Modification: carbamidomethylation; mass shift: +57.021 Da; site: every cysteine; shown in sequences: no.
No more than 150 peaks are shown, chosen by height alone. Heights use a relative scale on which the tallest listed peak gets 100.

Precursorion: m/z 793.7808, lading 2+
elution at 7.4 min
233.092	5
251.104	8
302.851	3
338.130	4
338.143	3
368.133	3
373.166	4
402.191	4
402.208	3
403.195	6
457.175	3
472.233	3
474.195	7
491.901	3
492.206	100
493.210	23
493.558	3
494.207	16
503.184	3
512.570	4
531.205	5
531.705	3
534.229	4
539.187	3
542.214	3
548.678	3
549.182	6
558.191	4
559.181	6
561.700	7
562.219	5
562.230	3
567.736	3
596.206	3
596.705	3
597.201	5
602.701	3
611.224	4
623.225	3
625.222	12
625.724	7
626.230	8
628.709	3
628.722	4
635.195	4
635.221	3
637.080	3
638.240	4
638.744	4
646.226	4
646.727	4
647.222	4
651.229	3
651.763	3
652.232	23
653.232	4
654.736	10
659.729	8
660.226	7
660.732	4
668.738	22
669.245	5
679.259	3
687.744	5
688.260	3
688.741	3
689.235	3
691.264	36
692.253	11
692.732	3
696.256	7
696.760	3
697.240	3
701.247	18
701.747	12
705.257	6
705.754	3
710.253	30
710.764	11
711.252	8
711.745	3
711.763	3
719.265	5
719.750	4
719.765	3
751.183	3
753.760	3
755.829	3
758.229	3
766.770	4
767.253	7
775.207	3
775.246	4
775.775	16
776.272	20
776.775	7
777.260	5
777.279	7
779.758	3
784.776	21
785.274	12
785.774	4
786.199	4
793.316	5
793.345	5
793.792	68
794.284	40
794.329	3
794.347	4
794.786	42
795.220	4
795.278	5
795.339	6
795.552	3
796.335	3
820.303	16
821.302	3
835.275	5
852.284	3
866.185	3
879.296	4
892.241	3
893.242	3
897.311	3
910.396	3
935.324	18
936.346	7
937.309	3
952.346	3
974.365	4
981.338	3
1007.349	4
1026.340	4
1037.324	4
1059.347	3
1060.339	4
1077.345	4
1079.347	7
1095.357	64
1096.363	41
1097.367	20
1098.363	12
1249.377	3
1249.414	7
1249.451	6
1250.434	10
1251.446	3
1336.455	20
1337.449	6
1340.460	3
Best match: GKDTCEEDCPGSTM (confidence 99%)
Bonds covered: 9 of 13 | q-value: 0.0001 | Cleavage: one end was not made by the enzyme | Order not shown by the fragments: G1-T4, P10-G11
Peak annotations:
233.092	y2-18
251.104	y2
338.130	y3
402.191	b4
474.195	y5-18
492.206	y5
493.210	y5 13C
534.229	a5
539.187	b9-18^2
562.230	b5
625.222	b11^2
625.724	b11^2 13C
626.230	b11^2 13C2
652.232	y6
653.232	y6 13C
659.729	b12-18^2
660.226	b12-18^2 13C
660.732	b12-18^2 13C2
668.738	b12^2
669.245	b12^2 13C
691.264	b6
710.253	b13-18^2
710.764	b13-17^2
719.265	b13^2
719.765	b13^2 13C
767.253	y7
784.776	parent-18^2
785.274	parent-18^2 13C
785.774	parent-18^2 13C2
820.303	b7
821.302	b7 13C
935.324	b8
1007.349	y9-18
1077.345	b9-18
1095.357	b9
1096.363	b9 13C
1097.367	b9 13C2
1098.363	b9 13C3
1249.451	b11
1336.455	b12
1337.449	b12 13C

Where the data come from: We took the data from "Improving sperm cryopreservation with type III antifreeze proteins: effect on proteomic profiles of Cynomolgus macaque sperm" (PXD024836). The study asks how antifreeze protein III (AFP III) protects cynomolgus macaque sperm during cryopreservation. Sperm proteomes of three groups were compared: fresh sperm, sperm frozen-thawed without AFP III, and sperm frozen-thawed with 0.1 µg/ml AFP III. The sample: organism: Macaca fascicularis; material: sperm. Digestion protease: trypsin. Instrument of acquisition: timsTOF Pro.